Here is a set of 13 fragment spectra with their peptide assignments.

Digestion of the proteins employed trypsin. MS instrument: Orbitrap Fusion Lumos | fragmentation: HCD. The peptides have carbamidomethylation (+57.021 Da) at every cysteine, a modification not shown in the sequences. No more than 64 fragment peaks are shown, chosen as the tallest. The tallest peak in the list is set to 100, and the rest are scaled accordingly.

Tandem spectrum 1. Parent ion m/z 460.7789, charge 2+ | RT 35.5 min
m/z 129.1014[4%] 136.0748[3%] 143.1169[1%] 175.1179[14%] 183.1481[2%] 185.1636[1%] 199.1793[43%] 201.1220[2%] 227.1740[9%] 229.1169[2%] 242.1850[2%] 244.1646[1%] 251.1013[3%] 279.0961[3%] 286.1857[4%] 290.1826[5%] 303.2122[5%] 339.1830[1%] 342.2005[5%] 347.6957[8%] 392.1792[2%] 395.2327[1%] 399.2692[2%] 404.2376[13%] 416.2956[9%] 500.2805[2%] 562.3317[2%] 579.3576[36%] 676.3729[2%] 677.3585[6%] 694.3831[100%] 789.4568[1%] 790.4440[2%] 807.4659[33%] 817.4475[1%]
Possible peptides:
- LLDYLKR (prob. 0.99)
Modified residues: none
Peak assignments:
175.12  y1
303.21  y2
416.30  y3
579.36  y4
290.18  y4++
694.38  y5
347.70  y5++
807.47  y6
404.24  y6++
227.17  b2
342.20  b3
286.19  y2-NH3
399.27  y3-NH3
562.33  y4-NH3
676.37  y5-H2O
677.36  y5-NH3
339.18  y5-NH3++
789.46  y6-H2O
790.44  y6-NH3
395.23  y6-H2O++
199.18  a2
201.12  int(LD-CO)
229.12  int(LD)
242.19  int(LK)
251.10  int(DY-CO)
279.10  int(DY)
392.18  int(LDY)
136.07  imm(Y)

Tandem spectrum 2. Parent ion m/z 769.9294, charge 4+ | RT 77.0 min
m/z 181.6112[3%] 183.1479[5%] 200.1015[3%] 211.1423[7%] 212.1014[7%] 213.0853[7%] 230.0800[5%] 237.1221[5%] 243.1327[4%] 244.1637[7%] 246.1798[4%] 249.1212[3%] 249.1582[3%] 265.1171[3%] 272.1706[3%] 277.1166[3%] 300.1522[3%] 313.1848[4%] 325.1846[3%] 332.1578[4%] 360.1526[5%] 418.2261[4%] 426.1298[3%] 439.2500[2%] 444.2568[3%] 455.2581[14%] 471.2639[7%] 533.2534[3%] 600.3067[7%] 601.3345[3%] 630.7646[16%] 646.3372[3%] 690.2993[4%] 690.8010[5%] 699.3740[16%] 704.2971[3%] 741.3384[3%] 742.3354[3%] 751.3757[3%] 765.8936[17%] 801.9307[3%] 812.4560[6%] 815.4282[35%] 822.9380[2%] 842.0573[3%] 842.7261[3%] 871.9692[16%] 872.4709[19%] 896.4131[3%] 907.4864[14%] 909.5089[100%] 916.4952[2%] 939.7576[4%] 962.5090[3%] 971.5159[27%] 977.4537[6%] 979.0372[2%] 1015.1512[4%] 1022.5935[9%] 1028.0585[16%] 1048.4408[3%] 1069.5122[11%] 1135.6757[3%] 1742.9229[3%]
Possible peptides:
- IKQPHVAIQADVDDVLAQLIPLVEAQPR (prob. 0.90)
Modified residues: none
Peak assignments:
272.17  y2
471.26  y4
600.31  y5
699.37  y6
812.46  y7
909.51  y8
455.26  y8++
1022.59  y9
1135.68  y10
601.33  b11++
765.89  b14++
815.43  b15++
1742.92  b16
871.97  b16++
907.49  b17++
971.52  b18++
1028.06  b19++
962.51  b18-H2O++
183.15  int(IP-CO)
200.10  int(QA)
211.14  int(IP)
300.15  int(VEA)
313.18  int(AIQ)
439.25  int(PLVE)
872.47  b16++ isotope

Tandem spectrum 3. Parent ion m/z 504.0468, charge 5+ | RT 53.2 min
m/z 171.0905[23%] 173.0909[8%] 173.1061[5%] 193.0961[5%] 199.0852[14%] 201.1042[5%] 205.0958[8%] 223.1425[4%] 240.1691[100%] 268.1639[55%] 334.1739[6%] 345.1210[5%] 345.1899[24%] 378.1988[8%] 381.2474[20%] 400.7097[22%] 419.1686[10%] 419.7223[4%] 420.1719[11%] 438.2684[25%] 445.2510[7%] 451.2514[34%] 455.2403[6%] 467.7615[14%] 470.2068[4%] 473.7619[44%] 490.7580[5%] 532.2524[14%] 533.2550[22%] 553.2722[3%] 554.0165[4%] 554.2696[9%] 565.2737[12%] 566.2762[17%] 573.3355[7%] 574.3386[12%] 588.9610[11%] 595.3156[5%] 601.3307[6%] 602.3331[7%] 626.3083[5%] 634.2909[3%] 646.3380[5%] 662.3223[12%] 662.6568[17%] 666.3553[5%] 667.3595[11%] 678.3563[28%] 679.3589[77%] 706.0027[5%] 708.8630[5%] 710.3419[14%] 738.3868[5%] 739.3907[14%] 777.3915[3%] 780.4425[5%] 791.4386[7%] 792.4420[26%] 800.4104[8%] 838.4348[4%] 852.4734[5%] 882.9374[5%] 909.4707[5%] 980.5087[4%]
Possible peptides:
- FGVPMGYGGPHAAFFAAKDEYKR (prob. 0.90)
Modified residues: none
Peak assignments:
595.32  y4
710.34  y5
838.43  y6
419.72  y6++
909.47  y7
455.24  y7++
980.51  y8
490.76  y8++
708.86  y12++
777.39  y13++
882.94  y16++
588.96  y16+++
662.32  y18+++
706.00  y19+++
205.10  b2
532.25  b5
662.66  y18+++ isotope

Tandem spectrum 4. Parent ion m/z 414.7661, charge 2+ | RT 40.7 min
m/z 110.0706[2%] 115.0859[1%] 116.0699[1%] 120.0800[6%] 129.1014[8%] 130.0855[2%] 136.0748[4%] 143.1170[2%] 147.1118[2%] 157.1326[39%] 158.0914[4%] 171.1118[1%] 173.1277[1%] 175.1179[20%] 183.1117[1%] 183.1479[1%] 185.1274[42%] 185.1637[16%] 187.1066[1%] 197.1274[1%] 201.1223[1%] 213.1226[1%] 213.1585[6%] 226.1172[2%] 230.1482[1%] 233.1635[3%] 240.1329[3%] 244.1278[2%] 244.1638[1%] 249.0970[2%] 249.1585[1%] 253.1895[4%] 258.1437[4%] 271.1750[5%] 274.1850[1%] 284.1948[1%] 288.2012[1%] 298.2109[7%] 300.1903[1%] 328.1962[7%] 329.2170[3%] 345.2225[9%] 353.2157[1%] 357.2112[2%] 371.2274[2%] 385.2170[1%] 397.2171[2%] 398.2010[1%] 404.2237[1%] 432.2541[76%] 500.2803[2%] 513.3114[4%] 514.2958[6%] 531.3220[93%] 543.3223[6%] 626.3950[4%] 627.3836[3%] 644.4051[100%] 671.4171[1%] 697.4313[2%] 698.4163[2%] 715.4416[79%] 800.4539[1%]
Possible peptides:
- IAIVSGLR (prob. 0.99)
Modified residues: none
Peak assignments:
175.12  y1
288.20  y2
345.22  y3
432.25  y4
531.32  y5
644.41  y6
715.44  y7
185.13  b2
298.21  b3
158.09  y1-NH3
271.18  y2-NH3
328.20  y3-NH3
513.31  y5-H2O
514.30  y5-NH3
626.40  y6-H2O
627.38  y6-NH3
697.43  y7-H2O
698.42  y7-NH3
157.13  a2
143.12  int(GL-CO)
171.11  int(GL)
185.16  int(IV-CO)
187.11  int(VS)
213.16  int(IV)
226.12  int(VSG-H2O)
240.13  int(SGL-H2O)
244.13  int(VSG)
258.14  int(SGL)
284.19  int(AIV)
300.19  int(IVS)
357.21  int(IVSG)
371.23  int(AIVS)

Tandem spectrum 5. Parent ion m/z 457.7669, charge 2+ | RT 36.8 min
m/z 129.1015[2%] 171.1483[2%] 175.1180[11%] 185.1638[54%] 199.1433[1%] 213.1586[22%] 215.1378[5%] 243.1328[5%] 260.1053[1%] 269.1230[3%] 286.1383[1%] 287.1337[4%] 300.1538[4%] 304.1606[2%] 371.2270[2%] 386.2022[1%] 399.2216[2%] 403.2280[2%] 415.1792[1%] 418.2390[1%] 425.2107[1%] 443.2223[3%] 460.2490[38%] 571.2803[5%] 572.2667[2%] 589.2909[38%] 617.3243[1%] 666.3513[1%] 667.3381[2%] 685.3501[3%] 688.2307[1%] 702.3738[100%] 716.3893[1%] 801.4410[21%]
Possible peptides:
- IVIEGVER (prob. 0.99)
Modified residues: none
Peak assignments:
175.12  y1
304.16  y2
403.23  y3
460.25  y4
589.29  y5
702.37  y6
801.44  y7
213.16  b2
287.13  y2-NH3
386.20  y3-NH3
443.22  y4-NH3
571.28  y5-H2O
572.27  y5-NH3
685.35  y6-NH3
185.16  a2
215.14  int(IE-CO)
243.13  int(IE)
286.14  int(EGV)
300.15  int(IEG)
399.22  int(VIEG)
415.18  int(EGVE)

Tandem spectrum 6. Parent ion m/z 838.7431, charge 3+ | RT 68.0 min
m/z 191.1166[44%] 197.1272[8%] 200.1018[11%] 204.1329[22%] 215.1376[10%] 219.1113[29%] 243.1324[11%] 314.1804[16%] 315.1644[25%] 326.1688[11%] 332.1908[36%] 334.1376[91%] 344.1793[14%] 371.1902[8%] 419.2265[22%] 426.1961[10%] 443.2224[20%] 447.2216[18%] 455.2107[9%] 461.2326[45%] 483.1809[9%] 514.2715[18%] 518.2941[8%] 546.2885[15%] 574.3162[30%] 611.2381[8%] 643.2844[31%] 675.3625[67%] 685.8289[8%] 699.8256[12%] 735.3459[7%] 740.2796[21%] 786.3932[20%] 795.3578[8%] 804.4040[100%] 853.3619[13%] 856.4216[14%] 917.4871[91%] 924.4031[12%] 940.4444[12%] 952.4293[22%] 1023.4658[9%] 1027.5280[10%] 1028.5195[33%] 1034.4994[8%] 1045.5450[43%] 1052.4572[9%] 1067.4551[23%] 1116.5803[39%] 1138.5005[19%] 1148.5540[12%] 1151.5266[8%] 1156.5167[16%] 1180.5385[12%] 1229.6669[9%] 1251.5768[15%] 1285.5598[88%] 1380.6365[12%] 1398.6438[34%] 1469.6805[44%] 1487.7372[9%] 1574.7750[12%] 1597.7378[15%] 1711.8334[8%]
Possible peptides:
- FADLVEQHSEELAQLETLEQGK (prob. 0.99)
Modified residues: none
Peak assignments:
204.13  y2
332.19  y3
461.23  y4
574.32  y5
675.36  y6
804.40  y7
917.49  y8
1045.55  y9
1116.58  y10
1229.67  y11
1487.74  y13
1574.78  y14
1711.83  y15
856.42  y15++
1034.50  y18++
1148.55  y20++
219.11  b2
334.14  b3
447.22  b4
546.29  b5
940.44  b8
1156.52  b10
1285.56  b11
643.28  b11++
1398.64  b12
699.83  b12++
1469.68  b13
735.35  b13++
1597.74  b14
314.18  y3-H2O
315.16  y3-NH3
443.22  y4-H2O
786.39  y7-H2O
1027.53  y9-H2O
1028.52  y9-NH3
514.27  y9-H2O++
1138.50  b10-H2O
1380.64  b12-H2O
191.12  a2
419.23  a4
518.29  a5
197.13  int(TL-H2O)
200.10  int(AQ)
215.14  int(TL)
243.13  int(EL)
326.17  int(LET-H2O)
344.18  int(LET)
371.19  int(QLE)
483.18  int(HSEE)

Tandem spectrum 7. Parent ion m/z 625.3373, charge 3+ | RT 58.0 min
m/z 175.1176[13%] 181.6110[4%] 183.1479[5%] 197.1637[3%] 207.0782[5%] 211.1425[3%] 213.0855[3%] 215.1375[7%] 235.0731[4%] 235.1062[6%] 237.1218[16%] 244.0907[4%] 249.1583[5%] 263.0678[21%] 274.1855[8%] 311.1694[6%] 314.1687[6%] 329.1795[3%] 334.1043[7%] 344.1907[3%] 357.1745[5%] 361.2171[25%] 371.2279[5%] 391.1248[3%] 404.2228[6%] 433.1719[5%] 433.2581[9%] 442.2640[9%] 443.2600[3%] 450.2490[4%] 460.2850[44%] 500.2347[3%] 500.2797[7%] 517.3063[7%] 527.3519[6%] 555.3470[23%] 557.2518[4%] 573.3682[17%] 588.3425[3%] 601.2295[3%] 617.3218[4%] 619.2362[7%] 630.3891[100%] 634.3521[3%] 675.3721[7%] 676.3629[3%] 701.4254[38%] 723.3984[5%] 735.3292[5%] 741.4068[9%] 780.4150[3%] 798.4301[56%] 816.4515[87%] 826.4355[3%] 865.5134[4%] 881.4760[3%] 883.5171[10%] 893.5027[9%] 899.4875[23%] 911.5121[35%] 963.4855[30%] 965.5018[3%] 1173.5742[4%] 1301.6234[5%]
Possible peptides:
- KIEALADGIM[Oxidation]DAGLVSVR (prob. 0.99)
Modified residues: oxidation on M10
Peak assignments:
175.12  y1
274.19  y2
361.22  y3
460.29  y4
573.37  y5
630.39  y6
701.43  y7
816.45  y8
963.49  y9
371.23  b3
442.26  b4
555.35  b5
741.41  b7
798.43  b8
911.51  b9
1173.57  b11
1301.62  b13
344.19  y3-NH3
443.26  y4-NH3
899.49  y9-CH4SO
723.40  b7-H2O
780.42  b8-H2O
893.50  b9-H2O
527.35  a5
883.52  a9
235.07  int(M[Oxidation]D-CO)
244.09  int(ADG)
263.07  int(M[Oxidation]D)
314.17  int(IEA)
334.10  int(M[Oxidation]DA)
357.17  int(LADG)
391.12  int(M[Oxidation]DAG)
433.17  int(DGIM[Oxidation])

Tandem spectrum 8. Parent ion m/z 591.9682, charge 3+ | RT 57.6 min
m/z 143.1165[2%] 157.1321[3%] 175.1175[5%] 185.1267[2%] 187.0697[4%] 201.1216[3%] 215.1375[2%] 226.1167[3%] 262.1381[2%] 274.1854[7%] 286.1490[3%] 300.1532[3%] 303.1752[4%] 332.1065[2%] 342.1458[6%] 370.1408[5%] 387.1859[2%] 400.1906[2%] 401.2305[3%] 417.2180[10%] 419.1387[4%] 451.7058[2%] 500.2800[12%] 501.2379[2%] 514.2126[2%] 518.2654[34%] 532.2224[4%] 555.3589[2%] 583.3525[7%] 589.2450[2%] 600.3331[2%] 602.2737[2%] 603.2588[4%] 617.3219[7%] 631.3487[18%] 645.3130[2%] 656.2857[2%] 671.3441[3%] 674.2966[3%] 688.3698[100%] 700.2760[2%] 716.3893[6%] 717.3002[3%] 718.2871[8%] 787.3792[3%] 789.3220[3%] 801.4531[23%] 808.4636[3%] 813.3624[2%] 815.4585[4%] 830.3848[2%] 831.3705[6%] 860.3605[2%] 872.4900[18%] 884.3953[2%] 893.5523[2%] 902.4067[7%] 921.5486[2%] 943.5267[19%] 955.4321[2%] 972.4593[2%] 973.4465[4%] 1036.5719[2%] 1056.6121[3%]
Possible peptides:
- ADISSDEIAAIGITNQR (prob. 0.99)
Modified residues: none
Peak assignments:
175.12  y1
303.18  y2
417.22  y3
518.27  y4
631.35  y5
688.37  y6
801.45  y7
401.23  y7++
872.49  y8
943.53  y9
1056.61  y10
187.07  b2
300.15  b3
387.19  b4
589.25  b6
718.29  b7
831.37  b8
902.41  b9
973.45  b10
286.15  y2-NH3
400.19  y3-NH3
501.24  y4-NH3
671.34  y6-NH3
700.28  b7-H2O
813.36  b8-H2O
884.40  b9-H2O
955.43  b10-H2O
157.13  int(IA-CO)
185.13  int(IA)
201.12  int(IS)
215.14  int(IT)
332.11  int(SDE)
419.14  int(SSDE)

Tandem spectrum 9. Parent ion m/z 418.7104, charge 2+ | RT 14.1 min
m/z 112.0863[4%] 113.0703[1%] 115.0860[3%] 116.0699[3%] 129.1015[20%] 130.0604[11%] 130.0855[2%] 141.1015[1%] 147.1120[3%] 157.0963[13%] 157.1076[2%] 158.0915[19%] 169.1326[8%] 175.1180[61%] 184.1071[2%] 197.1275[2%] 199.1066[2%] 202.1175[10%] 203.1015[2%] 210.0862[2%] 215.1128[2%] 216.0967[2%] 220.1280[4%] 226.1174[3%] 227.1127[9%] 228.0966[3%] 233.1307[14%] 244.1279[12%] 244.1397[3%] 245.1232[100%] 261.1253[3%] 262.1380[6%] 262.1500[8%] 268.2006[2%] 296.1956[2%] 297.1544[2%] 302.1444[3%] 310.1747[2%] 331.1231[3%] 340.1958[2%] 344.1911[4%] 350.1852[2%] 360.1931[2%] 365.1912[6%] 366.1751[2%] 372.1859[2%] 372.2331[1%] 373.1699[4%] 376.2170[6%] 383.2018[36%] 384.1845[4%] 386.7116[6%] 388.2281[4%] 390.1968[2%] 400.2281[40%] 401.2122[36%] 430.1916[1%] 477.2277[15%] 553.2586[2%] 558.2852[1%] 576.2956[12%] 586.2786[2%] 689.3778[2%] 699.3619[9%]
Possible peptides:
- M[Oxidation]LVSQDK (prob. 0.90)
Modified residues: oxidation on M1
Peak assignments:
147.11  y1
262.14  y2
390.20  y3
477.23  y4
576.30  y5
689.38  y6
261.13  b2
360.19  b3
129.10  y1-H2O
130.09  y1-NH3
244.13  y2-H2O
372.19  y3-H2O
373.17  y3-NH3
558.29  y5-H2O
197.13  b2-CH4SO
296.20  b3-CH4SO
233.13  a2
386.71  precursor-CH4SO++

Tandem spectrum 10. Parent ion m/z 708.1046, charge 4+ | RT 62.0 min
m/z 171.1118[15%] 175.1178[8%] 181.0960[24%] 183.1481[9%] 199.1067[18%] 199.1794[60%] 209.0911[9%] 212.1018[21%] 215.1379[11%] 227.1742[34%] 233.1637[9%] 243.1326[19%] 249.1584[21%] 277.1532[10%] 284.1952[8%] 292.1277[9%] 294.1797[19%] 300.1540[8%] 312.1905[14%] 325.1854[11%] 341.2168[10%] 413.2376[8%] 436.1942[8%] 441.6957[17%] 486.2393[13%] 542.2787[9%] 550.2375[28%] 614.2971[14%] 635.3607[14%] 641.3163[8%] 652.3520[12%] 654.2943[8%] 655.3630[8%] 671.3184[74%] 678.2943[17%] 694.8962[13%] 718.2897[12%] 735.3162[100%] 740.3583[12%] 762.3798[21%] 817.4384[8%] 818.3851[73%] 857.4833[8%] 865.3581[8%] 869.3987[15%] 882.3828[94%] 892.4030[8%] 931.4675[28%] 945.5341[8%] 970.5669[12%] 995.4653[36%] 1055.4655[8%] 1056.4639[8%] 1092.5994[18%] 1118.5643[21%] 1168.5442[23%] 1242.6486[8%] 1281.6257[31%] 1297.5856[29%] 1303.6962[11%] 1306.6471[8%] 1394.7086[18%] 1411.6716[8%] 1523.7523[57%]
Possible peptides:
- LLEGELKDGYYLEPTILFGQNNM[Oxidation]R (prob. 0.99)
Modified residues: oxidation on M23
Peak assignments:
175.12  y1
436.19  y3
550.24  y4
678.29  y5
735.32  y6
882.38  y7
441.70  y7++
995.47  y8
1306.65  y11
227.17  b2
413.24  b4
542.28  b5
655.36  b6
1118.56  b10
1281.63  b11
641.32  b11++
1394.71  b12
1523.75  b13
762.38  b13++
486.24  y4-CH4SO
614.30  y5-CH4SO
671.32  y6-CH4SO
718.29  y6-NH3
818.39  y7-CH4SO
865.36  y7-NH3
931.47  y8-CH4SO
1242.65  y11-CH4SO
199.18  a2
171.11  int(PT-CO)
181.10  int(PT-H2O)
199.11  int(PT)
215.14  int(TI)
243.13  int(LE)
249.16  int(YL-CO)
277.15  int(YL)
294.18  int(PTI-H2O)
300.15  int(LEG)
312.19  int(PTI)

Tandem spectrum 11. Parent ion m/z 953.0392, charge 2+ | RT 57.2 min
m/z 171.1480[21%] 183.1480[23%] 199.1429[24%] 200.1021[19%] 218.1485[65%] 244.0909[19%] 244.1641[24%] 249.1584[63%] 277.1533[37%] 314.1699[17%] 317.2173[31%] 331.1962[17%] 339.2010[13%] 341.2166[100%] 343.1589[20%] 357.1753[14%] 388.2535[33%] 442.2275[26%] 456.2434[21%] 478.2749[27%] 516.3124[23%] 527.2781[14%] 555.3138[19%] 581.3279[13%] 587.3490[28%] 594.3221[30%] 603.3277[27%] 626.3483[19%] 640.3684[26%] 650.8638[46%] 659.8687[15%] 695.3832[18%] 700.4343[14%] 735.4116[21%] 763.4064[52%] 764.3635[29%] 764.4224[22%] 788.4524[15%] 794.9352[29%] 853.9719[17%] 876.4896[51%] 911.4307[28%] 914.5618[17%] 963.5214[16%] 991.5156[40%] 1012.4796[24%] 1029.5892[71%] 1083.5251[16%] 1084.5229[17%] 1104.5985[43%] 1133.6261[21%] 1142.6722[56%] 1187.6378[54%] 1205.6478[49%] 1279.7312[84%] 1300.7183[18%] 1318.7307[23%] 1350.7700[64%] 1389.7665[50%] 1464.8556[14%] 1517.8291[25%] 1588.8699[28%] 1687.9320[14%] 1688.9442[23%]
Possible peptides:
- VVDQLAHIDLTLAQAVAK (prob. 0.99)
Modified residues: none
Peak assignments:
218.15  y2
317.22  y3
388.25  y4
516.31  y5
587.35  y6
700.43  y7
914.56  y9
1029.59  y10
1142.67  y11
1279.73  y12
640.37  y12++
1350.77  y13
853.97  y16++
199.14  b2
314.17  b3
442.23  b4
555.31  b5
626.35  b6
763.41  b7
876.49  b8
991.52  b9
1104.60  b10
1205.65  b11
603.33  b11++
1318.73  b12
659.87  b12++
1389.77  b13
695.38  b13++
1517.83  b14
1588.87  b15
794.94  b15++
1687.93  b16
1187.64  b11-H2O
594.32  b11-H2O++
1300.72  b12-H2O
650.86  b12-H2O++
171.15  a2
735.41  a7
963.52  a9
200.10  int(AQ)
244.09  int(DQ)
343.16  int(VDQ)
357.18  int(DQL)
456.24  int(VDQL)
1688.94  b16 isotope

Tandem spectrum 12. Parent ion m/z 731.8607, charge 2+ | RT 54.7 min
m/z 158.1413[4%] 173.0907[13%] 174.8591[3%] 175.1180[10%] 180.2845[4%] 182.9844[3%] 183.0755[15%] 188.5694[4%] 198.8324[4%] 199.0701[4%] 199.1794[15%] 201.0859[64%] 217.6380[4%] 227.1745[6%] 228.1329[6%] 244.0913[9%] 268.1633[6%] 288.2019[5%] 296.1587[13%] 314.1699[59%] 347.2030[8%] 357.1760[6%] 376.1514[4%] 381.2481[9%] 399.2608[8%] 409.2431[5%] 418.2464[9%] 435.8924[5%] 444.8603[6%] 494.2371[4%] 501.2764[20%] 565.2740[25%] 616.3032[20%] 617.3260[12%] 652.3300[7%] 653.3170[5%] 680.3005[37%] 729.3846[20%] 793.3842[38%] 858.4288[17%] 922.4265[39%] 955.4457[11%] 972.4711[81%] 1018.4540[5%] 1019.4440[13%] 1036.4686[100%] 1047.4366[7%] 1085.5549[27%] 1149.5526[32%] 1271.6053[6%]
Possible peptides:
- EALINELDAM[Oxidation]TAR (prob. 0.99)
Modified residues: oxidation on M10
Peak assignments:
175.12  y1
347.20  y3
494.24  y4
565.27  y5
680.30  y6
793.38  y7
922.43  y8
1036.47  y9
1149.55  y10
201.09  b2
314.17  b3
501.28  y5-CH4SO
616.30  y6-CH4SO
729.38  y7-CH4SO
858.43  y8-CH4SO
972.47  y9-CH4SO
1018.45  y9-H2O
1019.44  y9-NH3
1085.55  y10-CH4SO
183.08  b2-H2O
296.16  b3-H2O
409.24  b4-H2O
652.33  b6-H2O
653.32  b6-NH3
173.09  a2
199.18  int(LI-CO)
227.17  int(LI)
228.13  int(IN)
244.09  int(NE)
357.18  int(INE)

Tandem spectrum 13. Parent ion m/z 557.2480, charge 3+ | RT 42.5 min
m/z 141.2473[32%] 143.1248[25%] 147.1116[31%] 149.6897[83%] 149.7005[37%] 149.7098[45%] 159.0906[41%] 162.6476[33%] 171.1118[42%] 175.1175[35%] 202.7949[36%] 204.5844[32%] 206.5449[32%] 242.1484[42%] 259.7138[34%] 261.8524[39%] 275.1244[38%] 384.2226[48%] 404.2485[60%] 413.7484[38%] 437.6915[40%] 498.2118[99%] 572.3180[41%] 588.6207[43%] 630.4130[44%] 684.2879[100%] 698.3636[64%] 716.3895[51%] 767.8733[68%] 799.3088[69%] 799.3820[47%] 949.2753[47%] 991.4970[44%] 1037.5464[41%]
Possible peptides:
- IGAAASNTNADWYCR (prob. 0.99)
Modified residues: only the fixed ones
Peak assignments:
175.12  y1
498.21  y3
684.29  y4
799.31  y5
171.11  b2
242.15  b3
384.22  b5
159.09  imm(W)